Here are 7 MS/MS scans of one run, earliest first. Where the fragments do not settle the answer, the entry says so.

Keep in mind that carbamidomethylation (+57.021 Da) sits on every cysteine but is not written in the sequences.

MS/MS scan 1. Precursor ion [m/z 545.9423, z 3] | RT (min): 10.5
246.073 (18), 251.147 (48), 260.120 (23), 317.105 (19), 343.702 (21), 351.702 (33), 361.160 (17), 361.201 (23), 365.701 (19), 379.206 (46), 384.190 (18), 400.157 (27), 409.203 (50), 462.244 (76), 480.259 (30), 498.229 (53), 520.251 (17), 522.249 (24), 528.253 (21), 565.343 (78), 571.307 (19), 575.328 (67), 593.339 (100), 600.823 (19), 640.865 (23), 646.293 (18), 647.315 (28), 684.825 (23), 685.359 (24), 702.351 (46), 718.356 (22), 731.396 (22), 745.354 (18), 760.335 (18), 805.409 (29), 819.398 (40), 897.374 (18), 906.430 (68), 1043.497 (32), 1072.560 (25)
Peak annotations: [(409.20, "y3 +FDK"), (647.32, "y5 +TH"), (718.36, "y6 +A"), (819.40, "y7 +T"), (906.43, "y8 +S"), (1043.50, "y9 +H"), (522.25, "y9++"), (251.15, "b2 +HL"), (379.21, "b3 +Q"), (480.26, "b4 +T"), (593.34, "b5 +L"), (365.70, "b6++ +H"), (745.35, "b13++"), (528.25, "y4-H2O"), (684.83, "y12-NH3++"), (361.20, "b3-H2O"), (462.24, "b4-H2O"), (575.33, "b5-H2O"), (1072.56, "b10-H2O"), (565.34, "a5")]
Putative peptide: HLQTLHSTATHFDK 0.99
Calculated monoisotopic mass: 1634.8165 Da
Bonds covered: 10 of 13
Order not shown by the fragments: H1-L2, T10-H11, F12-D13

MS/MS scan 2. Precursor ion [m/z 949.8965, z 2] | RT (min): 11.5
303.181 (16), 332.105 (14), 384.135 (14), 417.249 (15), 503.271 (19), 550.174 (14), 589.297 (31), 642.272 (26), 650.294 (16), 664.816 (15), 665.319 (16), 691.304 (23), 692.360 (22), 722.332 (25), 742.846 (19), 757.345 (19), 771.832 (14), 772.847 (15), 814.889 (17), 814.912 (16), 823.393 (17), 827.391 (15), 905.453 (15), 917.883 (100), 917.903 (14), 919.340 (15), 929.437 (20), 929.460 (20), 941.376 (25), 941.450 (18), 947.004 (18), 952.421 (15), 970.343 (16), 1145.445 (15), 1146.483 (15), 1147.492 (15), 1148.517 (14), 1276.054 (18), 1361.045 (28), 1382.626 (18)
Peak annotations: [(303.18, "y3 +AGR"), (589.30, "y6 +SAQ"), (929.44, "y10"), (1146.48, "y12 +GC"), (642.27, "y13++ +H"), (970.34, "b8"), (757.35, "y8-H2O"), (384.14, "b3-CH4SO"), (917.88, "precursor-CH4SO++"), (941.38, "precursor-NH3++"), (1147.49, "y12 isotope")]
Putative peptide: [+42.0106]-M[+15.9949]EEAPHGCPGADSAQAGR 0.90
Calculated monoisotopic mass: 1897.7683 Da
Bonds covered: 5 of 17
Order not shown by the fragments: M1-P5, G7-C8, P9-D12, S13-Q15, A16-R18

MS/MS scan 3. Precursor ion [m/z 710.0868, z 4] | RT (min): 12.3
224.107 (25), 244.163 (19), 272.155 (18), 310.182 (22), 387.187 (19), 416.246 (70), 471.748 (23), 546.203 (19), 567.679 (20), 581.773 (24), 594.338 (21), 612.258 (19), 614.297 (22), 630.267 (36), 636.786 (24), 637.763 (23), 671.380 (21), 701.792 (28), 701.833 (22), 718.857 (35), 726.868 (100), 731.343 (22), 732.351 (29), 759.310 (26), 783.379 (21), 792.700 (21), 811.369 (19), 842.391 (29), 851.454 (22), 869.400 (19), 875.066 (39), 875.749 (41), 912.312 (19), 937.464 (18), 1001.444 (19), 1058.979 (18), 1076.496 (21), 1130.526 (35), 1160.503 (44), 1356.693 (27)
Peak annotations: [(416.25, "y4"), (731.34, "y7 +EGE"), (1130.53, "y11"), (726.87, "y14++ +PPK"), (875.07, "y24+++"), (842.39, "y8-NH3"), (387.19, "int KEE")]
Putative peptide: TLEENKEEEGPEPPKAEAQEGEPTAK 0.60

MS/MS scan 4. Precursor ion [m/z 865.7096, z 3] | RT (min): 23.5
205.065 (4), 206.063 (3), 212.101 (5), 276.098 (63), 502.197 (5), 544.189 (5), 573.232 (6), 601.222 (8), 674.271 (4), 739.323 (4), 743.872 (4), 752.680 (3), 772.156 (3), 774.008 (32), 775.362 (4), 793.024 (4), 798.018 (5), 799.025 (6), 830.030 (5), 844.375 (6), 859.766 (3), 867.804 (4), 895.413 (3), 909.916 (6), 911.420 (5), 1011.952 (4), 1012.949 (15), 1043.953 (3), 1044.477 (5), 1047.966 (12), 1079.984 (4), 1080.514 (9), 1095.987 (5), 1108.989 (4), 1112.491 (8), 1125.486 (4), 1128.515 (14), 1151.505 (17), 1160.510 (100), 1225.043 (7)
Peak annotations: [(601.22, "y6"), (1080.51, "y10"), (909.92, "y16++"), (1011.95, "y18++ +GM[+15.9949]"), (1160.51, "y21++ +PEA"), (774.01, "y21+++"), (205.07, "b2 +M[+15.9949]G"), (276.10, "b3 +A"), (502.20, "b5 +PE"), (573.23, "b6 +A"), (1128.52, "y21-CH4SO++"), (1151.51, "y21-H2O++"), (212.10, "b3-CH4SO"), (844.38, "precursor-CH4SO+++")]
Putative peptide: M[+15.9949]GAPEAGM[+15.9949]AEYLFDKHTLGHGDES 0.90
Calculated monoisotopic mass: 2594.1054 Da
Bonds covered: 7 of 23
Order not shown by the fragments: M1-G2, P4-E5, G7-M8, A9-D14, K15-L18, G19-S24

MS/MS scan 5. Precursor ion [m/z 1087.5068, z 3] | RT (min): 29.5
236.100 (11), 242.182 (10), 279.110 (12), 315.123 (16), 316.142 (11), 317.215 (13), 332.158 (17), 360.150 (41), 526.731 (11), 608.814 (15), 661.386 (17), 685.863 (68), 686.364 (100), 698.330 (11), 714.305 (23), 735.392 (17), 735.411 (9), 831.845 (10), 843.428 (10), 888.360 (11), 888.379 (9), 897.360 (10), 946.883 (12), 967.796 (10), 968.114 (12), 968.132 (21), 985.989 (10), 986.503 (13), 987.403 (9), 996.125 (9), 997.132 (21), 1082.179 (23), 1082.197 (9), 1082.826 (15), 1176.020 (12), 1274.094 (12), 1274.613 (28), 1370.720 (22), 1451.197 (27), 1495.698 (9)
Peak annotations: [(317.22, "y3 +LGK"), (661.39, "y6 +KTD"), (608.81, "y11++"), (1370.72, "y13 +PG"), (685.86, "y13++"), (735.39, "y14++ +V"), (843.43, "y16++ +SE"), (985.99, "y19++ +GLD"), (1274.09, "y24++"), (1451.20, "y27++ +PEQ"), (360.15, "b4"), (714.31, "b7 +PEQ"), (888.38, "b9 +SS"), (332.16, "a4"), (686.36, "y13++ isotope")]
Putative peptide: ASNSPEQSSCLEGLDSEVPGPTEDLKTDLGK 0.90
Calculated monoisotopic mass: 3259.5038 Da
Bonds covered: 10 of 30
Order not shown by the fragments: A1-S4, P5-Q7, C10-E12, G13-D15, S16-E17, P19-G20, P21-L25, K26-D28, L29-K31

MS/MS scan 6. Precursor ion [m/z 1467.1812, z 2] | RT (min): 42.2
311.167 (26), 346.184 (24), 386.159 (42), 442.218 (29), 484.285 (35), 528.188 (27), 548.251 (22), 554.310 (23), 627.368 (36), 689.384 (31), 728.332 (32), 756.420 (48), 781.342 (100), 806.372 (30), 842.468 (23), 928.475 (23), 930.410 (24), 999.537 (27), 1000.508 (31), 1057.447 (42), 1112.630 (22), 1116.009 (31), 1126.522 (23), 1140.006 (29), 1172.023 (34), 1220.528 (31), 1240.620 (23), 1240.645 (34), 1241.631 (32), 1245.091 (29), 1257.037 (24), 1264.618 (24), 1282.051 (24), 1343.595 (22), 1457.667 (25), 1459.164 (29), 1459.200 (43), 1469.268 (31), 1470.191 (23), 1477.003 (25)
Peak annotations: [(781.34, "y6"), (1057.45, "y8 +EF"), (1220.53, "y9 +Y"), (627.37, "b6"), (756.42, "b7 +E"), (1240.65, "b11"), (548.25, "y4-H2O")]
Putative peptide: EITLAVENELQGSVTEYEFSQDEFR 0.90
Calculated monoisotopic mass: 2932.3614 Da
Bonds covered: 6 of 24
Order not shown by the fragments: E1-V6, N8-Q11, G12-E16, E18-F19, S20-R25

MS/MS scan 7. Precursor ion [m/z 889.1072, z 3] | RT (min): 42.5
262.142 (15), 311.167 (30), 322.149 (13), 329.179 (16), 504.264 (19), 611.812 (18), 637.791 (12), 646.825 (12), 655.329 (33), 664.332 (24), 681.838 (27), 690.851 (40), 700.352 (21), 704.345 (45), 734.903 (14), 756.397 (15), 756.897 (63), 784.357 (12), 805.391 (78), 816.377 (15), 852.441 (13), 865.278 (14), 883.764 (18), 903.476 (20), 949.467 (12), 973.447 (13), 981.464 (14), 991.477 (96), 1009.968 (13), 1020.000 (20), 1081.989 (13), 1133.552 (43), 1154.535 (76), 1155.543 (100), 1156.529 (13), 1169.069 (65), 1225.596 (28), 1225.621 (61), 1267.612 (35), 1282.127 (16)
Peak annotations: [(262.14, "y2 +DK"), (704.35, "y6"), (805.39, "y7 +T"), (991.48, "y8 +W"), (1154.54, "y9 +Y"), (1267.61, "y10 +L"), (1133.55, "y19++"), (1169.07, "y20++ +A"), (1225.62, "y21++ +I"), (329.18, "b3 +NTI"), (664.33, "b12++"), (756.40, "b14++ +AL"), (973.45, "y8-H2O"), (311.17, "b3-H2O"), (504.26, "b9-H2O++"), (611.81, "b11-H2O++"), (655.33, "b12-H2O++"), (690.85, "b13-H2O++"), (1155.54, "y9 isotope")]
Putative peptide: NTIALDFHLSQSALYWTDVVEDK 0.90
Calculated monoisotopic mass: 2664.3071 Da
Bonds covered: 10 of 22
Order not shown by the fragments: N1-T2, L5-S12, D18-E21, D22-K23

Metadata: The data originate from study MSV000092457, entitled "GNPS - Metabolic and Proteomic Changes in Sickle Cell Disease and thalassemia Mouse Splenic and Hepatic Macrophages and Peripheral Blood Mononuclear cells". Species sampled: Mus musculus. The study asks how macrophage metabolism and proteome are reprogrammed in two mouse models of beta-globin disorders: Berkeley sickle cell mice (Berk-ss) and beta-thalassemia mice (Hbbth3/+). Both are compared with background C57BL6/J mice. Spleen macrophages, liver macrophages and peripheral blood mononuclear cells were profiled by metabolomics and proteomics. The sample: material: spleen macrophages; health: beta-thalassemia; genotype: Hbbth3/+ (heterozygous beta1/beta2 globin deletion). The proteins underwent trypsin digestion. Data acquired on timsTOF Pro 2.